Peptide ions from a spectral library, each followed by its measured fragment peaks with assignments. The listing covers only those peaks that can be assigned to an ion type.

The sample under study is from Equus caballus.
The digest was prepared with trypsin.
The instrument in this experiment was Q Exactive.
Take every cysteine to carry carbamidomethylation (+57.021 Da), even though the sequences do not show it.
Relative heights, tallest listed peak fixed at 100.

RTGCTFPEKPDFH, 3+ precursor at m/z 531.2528
102.056 = 5 = immonium E, 110.072 = 66 = immonium H, 120.081 = 79 = immonium F, 133.043 = 5 = immonium C(cam), 138.067 = 7 = y1-H2O, 156.077 = 39 = y1,
199.109 = 6 = int(PE-CO), 213.088 = 9 = int(PD), 227.103 = 7 = int(PE), 285.135 = 100 = y2-H2O, 303.146 = 20 = y2, 315.179 = 5 = b3,
355.198 = 5 = int(PEK), 360.155 = 5 = int(PDF), 475.210 = 10 = b4, 515.227 = 17 = y4, 548.262 = 16 = a5, 558.247 = 6 = b5-H2O,
576.258 = 22 = b5, 643.321 = 6 = y5, 695.331 = 16 = a6, 723.325 = 10 = b6, 869.415 = 5 = y7, 949.421 = 4 = b8
How sure: near certain

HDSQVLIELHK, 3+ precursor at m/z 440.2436
101.072 = 7 = immonium Q, 102.056 = 8 = immonium E, 110.072 = 100 = immonium H, 129.103 = 41 = y1-H2O, 130.087 = 29 = y1-NH3, 147.113 = 42 = y1,
251.151 = 14 = int(LH), 253.094 = 26 = b2, 266.162 = 16 = y2-H2O, 284.172 = 24 = y2, 340.125 = 8 = b3, 397.257 = 9 = y3,
450.175 = 11 = b4-H2O, 468.185 = 26 = b4, 526.299 = 8 = y4, 539.259 = 7 = a5, 567.255 = 24 = b5, 639.387 = 10 = y5
How sure: near certain

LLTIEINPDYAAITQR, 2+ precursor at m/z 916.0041
136.076 = 25 = immonium Y, 175.119 = 22 = y1, 187.144 = 50 = int(LT-CO), 197.129 = 19 = int(LT-H2O), 199.181 = 45 = a2, 215.140 = 38 = int(LT),
227.176 = 41 = b2, 243.134 = 29 = int(IE), 310.213 = 61 = b3-H2O, 326.172 = 12 = int(TIE-H2O), 328.224 = 55 = b3, 344.182 = 35 = int(TIE),
404.226 = 17 = y3, 423.298 = 8 = b4-H2O, 457.266 = 22 = int(LTIE), 517.311 = 14 = y4, 552.341 = 16 = b5-H2O, 570.351 = 17 = b5,
659.385 = 7 = y6, 822.448 = 45 = y7, 1034.529 = 100 = y9, 1148.574 = 64 = y10, 1261.654 = 37 = y11, 1390.699 = 33 = y12
How sure: near certain

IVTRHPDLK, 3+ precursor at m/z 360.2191
110.072 = 30 = immonium H, 112.087 = 11 = immonium R-NH3, 129.103 = 100 = y1-H2O, 130.087 = 57 = y1-NH3, 147.113 = 83 = y1, 185.165 = 33 = a2,
213.160 = 7 = b2, 236.642 = 8 = y4²⁺, 260.198 = 53 = y2, 357.224 = 11 = int(VTR), 375.225 = 8 = y3, 395.217 = 8 = int(TRH),
433.746 = 11 = y7²⁺, 470.310 = 12 = b4, 483.281 = 10 = y8²⁺, 494.285 = 11 = int(VTRH)
How sure: near certain